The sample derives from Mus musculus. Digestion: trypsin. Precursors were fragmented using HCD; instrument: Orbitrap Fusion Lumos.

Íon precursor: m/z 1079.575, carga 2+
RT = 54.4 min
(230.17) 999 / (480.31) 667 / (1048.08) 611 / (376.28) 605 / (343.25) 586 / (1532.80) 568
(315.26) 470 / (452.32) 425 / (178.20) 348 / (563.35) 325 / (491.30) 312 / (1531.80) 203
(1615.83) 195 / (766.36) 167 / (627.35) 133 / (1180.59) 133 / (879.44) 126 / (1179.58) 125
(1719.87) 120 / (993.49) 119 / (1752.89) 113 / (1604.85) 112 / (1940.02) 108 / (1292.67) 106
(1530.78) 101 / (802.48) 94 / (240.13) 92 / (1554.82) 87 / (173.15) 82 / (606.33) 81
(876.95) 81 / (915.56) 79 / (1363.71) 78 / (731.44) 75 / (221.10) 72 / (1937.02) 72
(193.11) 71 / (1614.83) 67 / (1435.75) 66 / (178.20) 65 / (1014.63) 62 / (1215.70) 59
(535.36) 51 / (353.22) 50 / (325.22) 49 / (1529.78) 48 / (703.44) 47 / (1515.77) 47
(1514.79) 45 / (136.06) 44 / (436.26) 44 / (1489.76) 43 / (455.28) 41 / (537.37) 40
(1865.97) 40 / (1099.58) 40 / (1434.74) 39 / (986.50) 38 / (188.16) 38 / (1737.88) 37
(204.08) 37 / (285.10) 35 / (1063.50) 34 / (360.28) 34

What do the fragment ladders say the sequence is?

The precursor appears at m/z 1079.575 with charge 2+; its neutral mass is 2157.135 Da.

Here is the y series, read from the C-terminus and starting from water plus a proton (19.018):
y1 376.28: +357.26 = K(+229.16)
y2 491.30: +115.02 = D
y3 606.33: +115.03 = D
y4 766.36: +160.03 = C(+57.02)
y5 879.44: +113.08 = L/I
y6 993.49: +114.05 = N
y? 1179.58: +186.09 = a gap (could be W, or S + V, in either order)
y? 1292.67: +113.09 = L/I
y? 1363.71: +71.04 = A
y? 1434.74: +71.03 = A
y? 1531.80: +97.06 = P
Last y ion to MH+: 626.34 = a gap of unknown composition

b ladder, starting at 1.007 for a proton, read from the N-terminus:
b1 343.25: +342.24 = L/I with the terminal +229.16
b2 480.31: +137.06 = H
b3 627.35: +147.04 = M(+15.99)

These steps get as far as (tmt)-LHM(ox)PAAL<186.09>NLC(cam)DDK(tmt), leaving the gaps open. L = Leu or Ile.

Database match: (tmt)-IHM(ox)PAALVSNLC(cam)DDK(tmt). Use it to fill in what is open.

VS weighs 186.100, for the gap of 186.09.
Its calculated mass is 2157.133 Da, and the precursor gives 2157.135.

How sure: secure
Identified fragments: y1 at 376.28, y2 at 491.30, y3 at 606.33, y4 at 766.36, y5 at 879.44, y6 at 993.49, y8 at 1179.58, y9 at 1292.67, y10 at 1363.71, y11 at 1434.74, y12 at 1531.80, b1 at 343.25, b2 at 480.31, b3 at 627.35, y7-NH3 at 1063.50, y13-CH4SO at 1614.83, b3-CH4SO at 563.35, b5-CH4SO at 731.44, b6-CH4SO at 802.48, b7-CH4SO at 915.56, b8-CH4SO at 1014.63, b10-CH4SO at 1215.70, a1 at 315.26, a2 at 452.32, internal PAA at 240.13, internal HM(ox) at 285.10, internal PAAL at 353.22, whole tag at 230.17, y8 iso1 at 1180.59, y11 iso1 at 1435.75